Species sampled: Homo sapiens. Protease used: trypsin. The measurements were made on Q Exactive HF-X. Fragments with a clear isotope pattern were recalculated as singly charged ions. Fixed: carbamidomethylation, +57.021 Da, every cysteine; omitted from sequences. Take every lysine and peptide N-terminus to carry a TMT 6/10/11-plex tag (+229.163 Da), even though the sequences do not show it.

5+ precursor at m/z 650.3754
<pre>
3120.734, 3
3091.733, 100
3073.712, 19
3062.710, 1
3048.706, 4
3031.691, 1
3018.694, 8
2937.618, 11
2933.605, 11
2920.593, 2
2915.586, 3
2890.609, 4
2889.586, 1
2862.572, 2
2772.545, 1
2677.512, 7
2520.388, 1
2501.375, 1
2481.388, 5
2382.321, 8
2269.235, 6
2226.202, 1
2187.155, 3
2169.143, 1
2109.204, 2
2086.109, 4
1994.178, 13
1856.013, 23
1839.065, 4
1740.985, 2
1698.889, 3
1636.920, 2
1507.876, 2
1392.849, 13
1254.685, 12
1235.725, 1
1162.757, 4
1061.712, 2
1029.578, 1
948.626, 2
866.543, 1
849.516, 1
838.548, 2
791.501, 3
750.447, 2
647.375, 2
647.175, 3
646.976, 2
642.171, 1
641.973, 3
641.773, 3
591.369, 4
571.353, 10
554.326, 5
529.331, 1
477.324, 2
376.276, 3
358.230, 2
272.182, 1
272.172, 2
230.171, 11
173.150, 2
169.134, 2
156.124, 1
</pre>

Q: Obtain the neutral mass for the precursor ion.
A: (m/z − 1.00728) × 5 = 3246.841 Da.

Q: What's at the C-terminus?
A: The residue is lysine (K).

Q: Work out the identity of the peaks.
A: 376.276: y1 | 477.324: y2 | 591.369: y3 | 948.626: y4 | 1061.712: y5 | 1162.757: y6 | 1392.849: y8 | 1507.876: y9 | 1636.920: y10 | 1994.178: y11 | 2109.204: y12 | 2269.235: y13 | 2382.321: y14 | 2481.388: y15 | 2677.512: y17 | 358.230: b1 | 571.353: b3 | 866.543: b6 | 1254.685: b9 | 1740.985: b11 | 1856.013: b12 | 2086.109: b14 | 2187.155: b15 | 554.326: b3-NH3 | 750.447: b5-NH3 | 849.516: b6-NH3 | 2169.143: b15-H2O | 838.548: a6 | 646.976: p-NH3^5 | 230.171: whole tag | 647.175: p-NH3^5 isotope | 647.375: p-NH3^5 2nd isotope

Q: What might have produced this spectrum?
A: QGRPVVICDKEDTETIKNTK
How sure: almost certain

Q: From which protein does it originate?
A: Glutamine--fructose-6-phosphate aminotransferase [isomerizing] 1 (GFPT1, Q06210), residues 631 to 650.

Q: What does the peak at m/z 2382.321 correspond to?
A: The peak at m/z 2382.321 is the ion y14, which here means the last 14 residues (ICDKEDTETIKNTK), charge 1+.

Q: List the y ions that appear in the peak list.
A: y1, y2, y3, y4, y5, y6, y8, y9, y10, y11, y12, y13, y14, y15 and y17.